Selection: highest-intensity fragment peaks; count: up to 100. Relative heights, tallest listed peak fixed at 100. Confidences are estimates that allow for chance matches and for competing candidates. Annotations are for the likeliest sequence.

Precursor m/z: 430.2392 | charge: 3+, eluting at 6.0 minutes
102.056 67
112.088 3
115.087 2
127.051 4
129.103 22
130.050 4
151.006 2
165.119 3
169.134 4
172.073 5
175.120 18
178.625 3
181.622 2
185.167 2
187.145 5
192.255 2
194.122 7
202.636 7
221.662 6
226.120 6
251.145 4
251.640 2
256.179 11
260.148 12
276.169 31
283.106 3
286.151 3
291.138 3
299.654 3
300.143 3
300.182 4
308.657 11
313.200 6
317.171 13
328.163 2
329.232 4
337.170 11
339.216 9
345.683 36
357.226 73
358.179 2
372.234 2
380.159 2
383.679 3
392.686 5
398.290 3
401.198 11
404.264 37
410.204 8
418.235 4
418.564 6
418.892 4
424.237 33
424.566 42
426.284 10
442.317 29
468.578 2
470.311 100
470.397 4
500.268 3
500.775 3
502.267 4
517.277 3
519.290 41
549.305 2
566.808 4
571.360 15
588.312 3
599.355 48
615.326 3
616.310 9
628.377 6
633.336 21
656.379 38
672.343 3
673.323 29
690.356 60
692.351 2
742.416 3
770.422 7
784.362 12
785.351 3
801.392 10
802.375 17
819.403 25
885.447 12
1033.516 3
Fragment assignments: 175.120 is y1; 276.169 is y2; 404.264 is y3; 202.636 is y3 2+; 519.290 is y4; 260.148 is y4 2+; 633.336 is y5; 317.171 is y5 2+; 690.356 is y6; 345.683 is y6 2+; 819.403 is y7; 410.204 is y7 2+; 517.277 is y9 2+; 566.808 is y10 2+; 256.179 is b2; 357.226 is b3; 470.311 is b4; 599.355 is b5; 300.182 is b5 2+; 656.379 is b6; 770.422 is b7; 885.447 is b8; 194.122 is y3-NH3 2+; 502.267 is y4-NH3; 251.145 is y4-H2O 2+; 615.326 is y5-H2O; 616.310 is y5-NH3; 308.657 is y5-NH3 2+; 672.343 is y6-H2O; 673.323 is y6-NH3; 337.170 is y6-NH3 2+; 801.392 is y7-H2O; 802.375 is y7-NH3; 401.198 is y7-H2O 2+; 339.216 is b3-H2O; 329.232 is a3; 442.317 is a4; 571.360 is a5; 628.377 is a6; 424.237 is prec-H2O 3+; 424.566 is prec-NH3 3+; 172.073 is int. GN; 102.056 is imm E; 112.088 is imm R-NH3
Hits:
* RVTIEGNDKTR (0.99)
Modifications: none
Formula: C52H93N19O19
Mass error: +4.8 ppm
Matched intensity: 85%
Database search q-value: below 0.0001
Protein match: Outer membrane protein assembly factor BamA (bamA, A0A4P6HHS7)
Order taken from the database: none

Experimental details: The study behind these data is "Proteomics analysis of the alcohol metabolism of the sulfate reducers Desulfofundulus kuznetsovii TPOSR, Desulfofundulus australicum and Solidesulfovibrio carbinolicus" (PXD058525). Sample conditions: material: cells; genotype: wild type; treatment: electron donor: ethanol; dose: 20 mM; medium: sulfate basal medium with cobalt and vitamin B12; time: mid-exponential phase. Enzyme: trypsin. Instrument: Orbitrap Exploris 480 (fragmentation by HCD).